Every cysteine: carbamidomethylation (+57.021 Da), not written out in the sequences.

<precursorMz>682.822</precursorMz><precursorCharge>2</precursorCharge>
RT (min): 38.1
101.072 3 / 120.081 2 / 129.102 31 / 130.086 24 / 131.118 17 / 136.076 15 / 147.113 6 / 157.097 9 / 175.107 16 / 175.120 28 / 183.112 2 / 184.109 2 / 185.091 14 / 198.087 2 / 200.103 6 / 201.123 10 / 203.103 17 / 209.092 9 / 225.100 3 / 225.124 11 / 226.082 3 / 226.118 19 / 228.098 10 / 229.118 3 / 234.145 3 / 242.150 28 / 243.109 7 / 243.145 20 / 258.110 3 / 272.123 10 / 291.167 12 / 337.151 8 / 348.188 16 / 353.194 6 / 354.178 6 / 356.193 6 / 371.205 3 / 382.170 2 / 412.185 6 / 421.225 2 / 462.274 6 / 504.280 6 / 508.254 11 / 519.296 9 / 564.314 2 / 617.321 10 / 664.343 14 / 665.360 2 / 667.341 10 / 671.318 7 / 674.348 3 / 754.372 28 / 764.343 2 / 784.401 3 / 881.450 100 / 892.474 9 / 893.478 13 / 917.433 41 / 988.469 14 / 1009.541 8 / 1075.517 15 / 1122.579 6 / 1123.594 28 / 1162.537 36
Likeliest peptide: TTSSAYSYSLER
Assignment confidence: 0.99
Calculated monoisotopic mass: 1363.6256 Da
Bonds covered: 8 of 11
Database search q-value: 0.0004
Protein: Pyruvate dehydrogenase phosphatase regulatory subunit, mitochondrial (PDPR, Q8NCN5)
Residues the ladder does not order: S9-E11
Ion assignments: imm. Y (136.076); a2 (175.107); y1 (175.120); b2-H2O (185.091); b2 (203.103); b3-H2O (272.123); y4 (504.280); y5 (667.341); y6 (754.372); y7 (917.433); y8 (988.469); y9 (1075.517); y10 (1162.537)

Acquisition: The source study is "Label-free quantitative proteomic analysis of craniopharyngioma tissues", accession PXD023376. The sample was obtained from Homo sapiens. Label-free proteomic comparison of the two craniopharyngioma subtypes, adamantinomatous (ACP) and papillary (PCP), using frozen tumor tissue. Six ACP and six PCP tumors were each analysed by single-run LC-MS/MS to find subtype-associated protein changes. Sample conditions: material: tumor tissue; clinical group: papillary craniopharyngioma. Protein digestion was performed with trypsin. The fragmentation method was HCD, and the measurements were made on Q Exactive Plus.